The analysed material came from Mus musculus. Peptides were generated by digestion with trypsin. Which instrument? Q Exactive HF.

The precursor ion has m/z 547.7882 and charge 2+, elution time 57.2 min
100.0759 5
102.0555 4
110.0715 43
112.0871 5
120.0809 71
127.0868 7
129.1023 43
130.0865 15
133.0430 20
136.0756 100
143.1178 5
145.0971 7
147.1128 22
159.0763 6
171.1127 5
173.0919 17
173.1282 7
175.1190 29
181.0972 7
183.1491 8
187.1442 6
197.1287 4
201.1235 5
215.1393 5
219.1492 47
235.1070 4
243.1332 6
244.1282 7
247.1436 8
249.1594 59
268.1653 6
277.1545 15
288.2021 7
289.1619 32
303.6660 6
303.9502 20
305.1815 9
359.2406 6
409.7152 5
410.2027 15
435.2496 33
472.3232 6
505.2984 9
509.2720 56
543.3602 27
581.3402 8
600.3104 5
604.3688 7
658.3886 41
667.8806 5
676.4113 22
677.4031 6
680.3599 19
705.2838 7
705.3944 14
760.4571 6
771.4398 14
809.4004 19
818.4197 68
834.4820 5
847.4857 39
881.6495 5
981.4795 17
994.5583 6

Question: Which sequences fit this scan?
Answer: IYC[Carbamidomethyl]N[Deamidated]ALALR
Confidence in the match: confident
Also possible: none

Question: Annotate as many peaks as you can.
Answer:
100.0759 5 ?
102.0555 4 ?
110.0715 43 ?
112.0871 5 R-NH3 immonium
120.0809 71 ?
127.0868 7 ?
129.1023 43 ?
130.0865 15 ?
133.0430 20 C(cam) immonium
136.0756 100 Y immonium
143.1178 5 ?
145.0971 7 ?
147.1128 22 ?
159.0763 6 ?
171.1127 5 ?
173.0919 17 ?
173.1282 7 ?
175.1190 29 y1
181.0972 7 ?
183.1491 8 ?
187.1442 6 ?
197.1287 4 ?
201.1235 5 ?
215.1393 5 ?
219.1492 47 ?
235.1070 4 ?
243.1332 6 ?
244.1282 7 ?
247.1436 8 ?
249.1594 59 a2
268.1653 6 ?
277.1545 15 b2
288.2021 7 y2
289.1619 32 ?
303.6660 6 ?
303.9502 20 ?
305.1815 9 ?
359.2406 6 y3
409.7152 5 y7++
410.2027 15 ?
435.2496 33 ?
472.3232 6 y4
505.2984 9 ?
509.2720 56 ?
543.3602 27 y5
581.3402 8 ?
600.3104 5 ?
604.3688 7 ?
658.3886 41 y6
667.8806 5 ?
676.4113 22 ?
677.4031 6 ?
680.3599 19 ?
705.2838 7 ?
705.3944 14 ?
760.4571 6 ?
771.4398 14 ?
809.4004 19 ?
818.4197 68 y7
834.4820 5 ?
847.4857 39 ?
881.6495 5 ?
981.4795 17 y8
994.5583 6 ?

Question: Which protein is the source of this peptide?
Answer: DIS3-like exonuclease 2 (Dis3l2, Q8CI75), residues 793 to 801.

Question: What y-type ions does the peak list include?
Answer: y1, y2, y3, y4, y5, y6, y7 and y8.

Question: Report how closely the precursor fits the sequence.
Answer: The deviation from the calculated m/z of 547.7868 is +2.6 ppm.

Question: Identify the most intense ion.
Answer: Ion Y immonium is the peak at m/z 136.0756: the immonium ion of tyrosine.